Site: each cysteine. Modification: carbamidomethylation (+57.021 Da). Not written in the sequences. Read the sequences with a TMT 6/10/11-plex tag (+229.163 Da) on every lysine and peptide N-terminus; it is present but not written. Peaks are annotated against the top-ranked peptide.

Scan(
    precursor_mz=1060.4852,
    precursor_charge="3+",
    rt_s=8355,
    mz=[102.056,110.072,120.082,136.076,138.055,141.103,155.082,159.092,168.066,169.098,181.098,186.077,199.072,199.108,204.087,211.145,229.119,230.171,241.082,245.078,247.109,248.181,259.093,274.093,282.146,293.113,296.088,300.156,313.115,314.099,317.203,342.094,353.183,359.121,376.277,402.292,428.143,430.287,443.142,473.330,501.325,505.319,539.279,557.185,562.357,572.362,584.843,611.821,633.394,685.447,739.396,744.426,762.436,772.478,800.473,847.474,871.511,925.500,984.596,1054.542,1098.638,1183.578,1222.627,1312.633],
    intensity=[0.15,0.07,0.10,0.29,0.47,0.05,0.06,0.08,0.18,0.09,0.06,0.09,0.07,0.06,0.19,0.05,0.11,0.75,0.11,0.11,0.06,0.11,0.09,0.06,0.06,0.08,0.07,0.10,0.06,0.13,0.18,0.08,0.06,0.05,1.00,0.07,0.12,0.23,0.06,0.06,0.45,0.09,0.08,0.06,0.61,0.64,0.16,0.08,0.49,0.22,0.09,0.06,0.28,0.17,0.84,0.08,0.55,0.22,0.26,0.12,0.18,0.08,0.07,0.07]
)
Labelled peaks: 376.277 y(1) | 562.357 y(2) | 633.394 y(3) | 762.436 y(4) | 925.500 y(5) | 1054.542 y(6) | 1183.578 y(7) | 1312.633 y(8) | 317.203 b(1) | 430.287 b(2) | 501.325 b(3) | 572.362 b(4) | 685.447 b(5) | 800.473 b(6) | 871.511 b(7) | 984.596 b(8) | 1098.638 b(9) | 744.426 y(4)-H2O | 402.292 a(2) | 473.330 a(3) | 772.478 a(6) | 229.119 internal-LD | 241.082 internal-EE-H2O | 245.078 internal-DE | 259.093 internal-EE | 293.113 internal-EY | 300.156 internal-ALD | 359.121 internal-DEN | 102.056 E immonium | 136.076 Y immonium | 159.092 W immonium | 230.171 tag ion
Peptide: SLAALDALNT(ph)DDENDEEEYEAWK [very strong]
Modified residues: phosphorylation on T10
Share of listed intensity explained: 73%
Bond coverage: 17 of 22
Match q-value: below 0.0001
Precursor neutral mass: 3178.434 Da

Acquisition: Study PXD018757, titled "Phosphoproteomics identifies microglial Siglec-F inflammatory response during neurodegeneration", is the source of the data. The material is from Mus musculus. Recorded for this sample: method: TMT labelled, phosphopeptide enrichment, LC-MS/MS. Protein digestion was performed with trypsin. The fragments were produced by HCD.